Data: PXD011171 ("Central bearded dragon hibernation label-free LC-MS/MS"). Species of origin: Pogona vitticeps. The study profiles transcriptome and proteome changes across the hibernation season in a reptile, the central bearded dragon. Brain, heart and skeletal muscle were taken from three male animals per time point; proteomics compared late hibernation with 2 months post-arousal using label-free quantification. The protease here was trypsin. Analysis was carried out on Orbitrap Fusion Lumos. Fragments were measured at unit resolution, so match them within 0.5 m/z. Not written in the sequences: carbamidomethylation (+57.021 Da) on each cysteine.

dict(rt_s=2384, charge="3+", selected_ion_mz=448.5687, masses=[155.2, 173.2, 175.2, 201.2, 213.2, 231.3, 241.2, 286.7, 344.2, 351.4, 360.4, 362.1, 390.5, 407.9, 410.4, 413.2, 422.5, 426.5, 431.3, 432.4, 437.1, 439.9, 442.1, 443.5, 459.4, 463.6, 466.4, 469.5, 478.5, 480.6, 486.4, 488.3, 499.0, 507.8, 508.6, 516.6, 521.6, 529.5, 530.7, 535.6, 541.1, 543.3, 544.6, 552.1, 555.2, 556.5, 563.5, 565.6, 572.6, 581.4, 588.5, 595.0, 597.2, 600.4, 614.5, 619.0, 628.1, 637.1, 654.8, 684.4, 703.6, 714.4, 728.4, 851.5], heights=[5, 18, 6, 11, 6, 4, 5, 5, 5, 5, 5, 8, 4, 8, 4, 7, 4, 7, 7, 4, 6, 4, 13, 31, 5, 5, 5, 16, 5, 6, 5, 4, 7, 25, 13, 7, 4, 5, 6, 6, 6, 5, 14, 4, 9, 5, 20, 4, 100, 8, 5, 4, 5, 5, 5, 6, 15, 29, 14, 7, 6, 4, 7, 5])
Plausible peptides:
1) AEEEALELQRR: 0.99
PTMs: none; Calculated monoisotopic mass: 1342.6841 Da; Mass error: +0.1 ppm; Explained intensity: 44%; Bond coverage: 5 of 10; Protein: Plectin isoform X1 (PLEC, A0A6J0ULI9); Protein positions: 1531-1541; Protein's organism: Pogona vitticeps; Measured neutral mass: 1342.684 Da; Order not fixed by the main ion series: E3-A5, E7-R10
Labelled peaks: 173.2 is a2, 175.2 is y1, 201.2 is b2, 351.4 is y5²⁺, 407.9 is y6²⁺, 442.1 is y3-NH3 or b4-NH3, 443.5 is y7²⁺ or b8²⁺, 555.2 is y4-NH3, 563.5 is y9-H2O²⁺, 572.6 is y9²⁺ or y4, 628.1 is y10-H2O²⁺, 637.1 is y10²⁺